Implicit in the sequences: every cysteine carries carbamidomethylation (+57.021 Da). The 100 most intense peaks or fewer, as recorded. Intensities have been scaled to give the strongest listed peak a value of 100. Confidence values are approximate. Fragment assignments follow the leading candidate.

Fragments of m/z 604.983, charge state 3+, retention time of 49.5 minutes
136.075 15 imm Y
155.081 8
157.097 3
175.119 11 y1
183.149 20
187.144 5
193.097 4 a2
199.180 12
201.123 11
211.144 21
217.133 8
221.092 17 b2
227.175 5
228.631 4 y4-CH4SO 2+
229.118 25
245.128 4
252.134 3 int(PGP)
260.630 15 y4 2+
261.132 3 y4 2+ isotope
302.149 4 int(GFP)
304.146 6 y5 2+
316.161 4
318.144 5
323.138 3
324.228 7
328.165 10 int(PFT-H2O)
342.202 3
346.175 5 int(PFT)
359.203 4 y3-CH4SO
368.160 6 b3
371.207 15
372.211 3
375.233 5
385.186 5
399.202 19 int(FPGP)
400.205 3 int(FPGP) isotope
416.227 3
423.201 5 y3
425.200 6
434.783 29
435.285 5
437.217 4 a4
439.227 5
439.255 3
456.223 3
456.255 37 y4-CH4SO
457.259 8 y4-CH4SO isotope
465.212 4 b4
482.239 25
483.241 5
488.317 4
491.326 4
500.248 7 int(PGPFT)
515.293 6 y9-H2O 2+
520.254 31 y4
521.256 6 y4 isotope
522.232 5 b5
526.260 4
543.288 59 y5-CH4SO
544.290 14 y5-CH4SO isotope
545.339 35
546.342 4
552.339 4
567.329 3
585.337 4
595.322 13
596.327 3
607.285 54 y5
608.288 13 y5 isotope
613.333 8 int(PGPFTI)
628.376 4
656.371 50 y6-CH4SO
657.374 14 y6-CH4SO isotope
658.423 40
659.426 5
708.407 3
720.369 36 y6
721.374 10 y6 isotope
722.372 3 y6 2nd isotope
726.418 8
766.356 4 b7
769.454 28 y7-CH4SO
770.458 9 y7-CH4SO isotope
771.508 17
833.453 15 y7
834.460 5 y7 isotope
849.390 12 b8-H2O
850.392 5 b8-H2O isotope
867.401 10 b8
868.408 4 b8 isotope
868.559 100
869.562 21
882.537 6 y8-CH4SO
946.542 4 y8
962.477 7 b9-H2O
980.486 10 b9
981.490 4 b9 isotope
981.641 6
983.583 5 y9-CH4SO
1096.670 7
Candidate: YGFPGPFTILISPTM(ox)R
Reliability: very high
Modifications: oxidation on M15
Formula: C86H129N19O22S
Monoisotopic mass: 1811.9280 Da
Matched intensity: 54%
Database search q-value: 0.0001
From protein: Fe-S oxidoreductase (COPRO5265_1239, B5Y9U8)
Position in protein: 101-116
Protein's organism: Coprothermobacter proteolyticus
Measured neutral mass: 1811.927 Da
Stretches of unproven order: Y1-G2, P6-F7, T14-M15
Further peaks fit a co-eluting peptide: IDIPLIGIISR (2+), giving b2 229.118, b3 342.202, y3 375.233, b4 439.255, y4 488.317, y5 545.339, b5 552.339, y6 658.423, y7 771.508, y8 868.559, y9 981.641, y10 1096.670

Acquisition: Proteolysis was carried out with trypsin. Fragmentation was carried out by HCD, with Q Exactive as the instrument.